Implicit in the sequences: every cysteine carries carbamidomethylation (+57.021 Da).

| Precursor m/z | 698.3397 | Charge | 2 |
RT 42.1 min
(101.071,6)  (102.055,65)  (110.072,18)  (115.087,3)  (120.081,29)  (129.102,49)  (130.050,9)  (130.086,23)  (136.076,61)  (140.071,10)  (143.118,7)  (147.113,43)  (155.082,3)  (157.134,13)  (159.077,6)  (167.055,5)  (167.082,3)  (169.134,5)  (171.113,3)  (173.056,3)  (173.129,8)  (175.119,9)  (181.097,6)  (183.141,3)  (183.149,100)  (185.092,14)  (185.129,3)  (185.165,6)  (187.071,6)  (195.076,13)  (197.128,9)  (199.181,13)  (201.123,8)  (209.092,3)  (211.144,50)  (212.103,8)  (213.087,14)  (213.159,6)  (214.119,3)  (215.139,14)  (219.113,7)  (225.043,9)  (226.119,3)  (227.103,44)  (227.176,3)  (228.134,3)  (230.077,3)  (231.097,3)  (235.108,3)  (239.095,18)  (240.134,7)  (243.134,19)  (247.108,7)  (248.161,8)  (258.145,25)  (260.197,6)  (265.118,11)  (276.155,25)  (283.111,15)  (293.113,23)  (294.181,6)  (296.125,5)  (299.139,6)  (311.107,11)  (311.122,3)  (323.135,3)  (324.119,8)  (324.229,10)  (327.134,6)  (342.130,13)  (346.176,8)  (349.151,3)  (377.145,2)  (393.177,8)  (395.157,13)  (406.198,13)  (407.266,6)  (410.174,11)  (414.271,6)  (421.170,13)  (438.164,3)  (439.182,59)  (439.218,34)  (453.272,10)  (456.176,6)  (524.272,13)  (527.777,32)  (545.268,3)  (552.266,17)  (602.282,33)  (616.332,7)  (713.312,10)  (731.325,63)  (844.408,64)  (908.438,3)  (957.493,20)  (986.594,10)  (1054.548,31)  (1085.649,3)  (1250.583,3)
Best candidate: [Gln->pyro-Glu]-QTEPLIEYYEK
Conf.: 0.99
Chemical formula: C65H94N12O22
Calculated monoisotopic mass: 1394.6606 Da
Precursor mass error: +3.1 ppm
Cleavages seen: 9 of 10
Taxon: Acetivibrio thermocellus
Neutral mass: 1394.665 Da
Ion assignments:
immonium Q 101.071
immonium E 102.055
y1-H2O 129.102
y1-NH3 130.086
immonium Y 136.076
y1 147.113
PL-CO internal 183.149
a2 185.092
b2-H2O 195.076
LI-CO internal 199.181
EP-H2O internal 209.092
PL internal 211.144
b2 213.087
IE-CO internal 215.139
EP internal 227.103
LI internal 227.176
TE internal 231.097
IE internal 243.134
y2-H2O 258.145
EY-CO internal 265.118
y2 276.155
EY internal 293.113
YY-CO internal 299.139
b3-H2O 324.119
PLI internal 324.229
YY internal 327.134
b3 342.130
IEY internal 406.198
b4-H2O 421.170
EYY-H2O internal 438.164
b4 439.182
y3 439.218
EPLI internal 453.272
EYY internal 456.176
a5 524.272
y8^2+ 527.777
b5 552.266
y4 602.282
PLIEY internal 616.332
y5-H2O 713.312
y5 731.325
y6 844.408
y7 957.493
y8 1054.548

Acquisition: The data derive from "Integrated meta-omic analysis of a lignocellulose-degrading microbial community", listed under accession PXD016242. Conditions of this sample: organism: SEM1b microbial consortium (Ruminiclostridium thermocellum, Coprothermobacter proteolyticus, Methanothermobacter thermautotrophicus and others); material: cells from culture; medium: spruce cellulose medium; time: 13 h. Cleaved with trypsin. Acquisition details: instrument Q Exactive, fragmentation HCD.